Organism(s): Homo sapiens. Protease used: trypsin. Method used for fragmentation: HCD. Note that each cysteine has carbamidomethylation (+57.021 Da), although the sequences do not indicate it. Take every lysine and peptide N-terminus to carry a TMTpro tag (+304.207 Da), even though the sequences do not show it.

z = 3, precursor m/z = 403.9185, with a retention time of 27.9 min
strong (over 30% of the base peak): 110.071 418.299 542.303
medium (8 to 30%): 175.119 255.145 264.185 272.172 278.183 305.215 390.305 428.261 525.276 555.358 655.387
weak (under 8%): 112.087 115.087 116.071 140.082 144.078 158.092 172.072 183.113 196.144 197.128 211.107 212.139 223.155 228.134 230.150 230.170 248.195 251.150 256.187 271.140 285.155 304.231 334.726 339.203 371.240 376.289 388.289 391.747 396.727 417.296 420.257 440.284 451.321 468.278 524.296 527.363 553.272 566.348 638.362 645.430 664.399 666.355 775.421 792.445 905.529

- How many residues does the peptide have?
  Peptide length = 8 residues.

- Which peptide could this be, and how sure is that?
  LHLNGVPR
Match confidence: 0.99
Alternative assignments: nothing close

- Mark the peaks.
  175.12 y1 | 272.17 y2 | 371.24 y3 | 428.26 y4 | 542.30 y5 | 655.39 y6 | 792.45 y7 | 396.73 y7^2 | 418.30 b1 | 555.36 b2 | 278.18 b2^2 | 334.73 b3^2 | 391.75 b4^2 | 420.26 b5^2 | 158.09 y1-NH3 | 255.15 y2-NH3 | 525.28 y5-NH3 | 638.36 y6-NH3 | 775.42 y7-NH3 | 390.31 a1 | 527.36 a2 | 144.08 int(NG-CO) | 172.07 int(NG) | 197.13 int(VP) | 223.16 int(HL-CO) | 228.13 int(LN) | 251.15 int(HL) | 271.14 int(NGV) | 285.16 int(LNG) | 110.07 immonium H | 112.09 immonium R-NH3 | 305.22 cleaved tag

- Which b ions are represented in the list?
  b1, b2, b3, b4 and b5.

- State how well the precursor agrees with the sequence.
  From the calculated m/z, 403.9178, an error of +1.8 ppm follows.

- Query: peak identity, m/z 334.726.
  The peak at m/z 334.726 belongs to b3^2, i.e. the first 3 residues (LHL), charge 2+.